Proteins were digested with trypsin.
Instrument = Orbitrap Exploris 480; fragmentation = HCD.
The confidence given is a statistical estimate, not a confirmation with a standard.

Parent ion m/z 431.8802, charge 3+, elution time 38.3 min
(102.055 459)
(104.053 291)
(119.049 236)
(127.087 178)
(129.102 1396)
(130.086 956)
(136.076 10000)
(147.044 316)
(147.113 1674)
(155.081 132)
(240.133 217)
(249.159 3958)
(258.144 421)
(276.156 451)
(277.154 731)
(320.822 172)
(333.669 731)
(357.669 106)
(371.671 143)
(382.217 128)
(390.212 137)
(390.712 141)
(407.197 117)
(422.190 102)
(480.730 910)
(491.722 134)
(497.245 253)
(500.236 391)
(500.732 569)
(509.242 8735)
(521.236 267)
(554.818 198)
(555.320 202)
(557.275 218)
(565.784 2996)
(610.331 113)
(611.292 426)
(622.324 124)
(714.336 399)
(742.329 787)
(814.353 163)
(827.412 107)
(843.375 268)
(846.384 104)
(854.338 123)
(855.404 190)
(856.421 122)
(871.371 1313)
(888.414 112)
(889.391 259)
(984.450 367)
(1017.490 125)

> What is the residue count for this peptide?
The peptide is 11 residues long.

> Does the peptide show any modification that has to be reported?
None to report.

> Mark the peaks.
y1+ +K 147.113, y2+ +E 276.156, y3+ +M 407.197, y4+ +N 521.236, y8++ 480.730, y8+++ 320.822, y9+ +G 1017.490, y9++ 509.242, y10++ +L 565.784, b2+ +YL 277.154, y1-H2O+ 129.102, y1-NH3+ 130.086, y2-H2O+ 258.144, y7-NH3+ 846.384, y9-H2O++ 500.236, y10-NH3++ 557.275, b9-H2O++ 500.732, a2+ 249.159, int. GP-CO 127.087, int. GP 155.081, int. GPAR 382.217, immonium E 102.055, immonium M 104.053, immonium Y 136.076

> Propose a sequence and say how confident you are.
{"YLGPARDNMEK": "firm"}